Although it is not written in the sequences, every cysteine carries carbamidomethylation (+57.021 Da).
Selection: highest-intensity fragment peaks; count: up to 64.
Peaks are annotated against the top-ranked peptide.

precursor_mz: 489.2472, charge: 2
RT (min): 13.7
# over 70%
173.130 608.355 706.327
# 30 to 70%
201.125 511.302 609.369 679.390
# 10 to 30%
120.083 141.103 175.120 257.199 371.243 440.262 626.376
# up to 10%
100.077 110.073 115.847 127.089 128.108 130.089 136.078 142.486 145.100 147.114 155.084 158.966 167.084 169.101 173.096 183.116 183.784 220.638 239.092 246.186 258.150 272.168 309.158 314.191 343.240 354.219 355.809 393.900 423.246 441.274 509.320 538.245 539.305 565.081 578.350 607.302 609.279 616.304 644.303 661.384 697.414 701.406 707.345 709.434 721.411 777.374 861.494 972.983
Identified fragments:
173.130,a2
175.120,y1
183.116,b2-H2O
201.125,b2
220.638,y4-H3PO4(2+)
354.219,y3-NH3
371.243,y3
440.262,parent-H3PO4(2+)
511.302,y5-H3PO4
538.245,y4
608.355,y6-H3PO4
609.279,y5
679.390,y7-H3PO4
706.327,y6
777.374,y7
Putative peptide: SLAPAS[Phospho]PVR
Certainty: 99%
Mods: phosphorylation on S6 | Formula: C39H69N12O15P | Bond coverage: 6 of 8 | Protein match: Taperin (Tprn, A2AI08) | Location: 179-187 | Measured neutral mass: 976.480 Da

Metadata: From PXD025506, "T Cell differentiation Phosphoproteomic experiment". The sample was obtained from Mus musculus. Conditions of this sample: strain: D10.G4.1 T cell line; material: CD4+ T cells; time: 10 min; medium: RPMI 1640 with 10% fetal bovine serum and IL-2; extract: Fe-NTA phosphopeptide enrichment of tryptic digest. Protease: trypsin. Spectra from Q Exactive HF.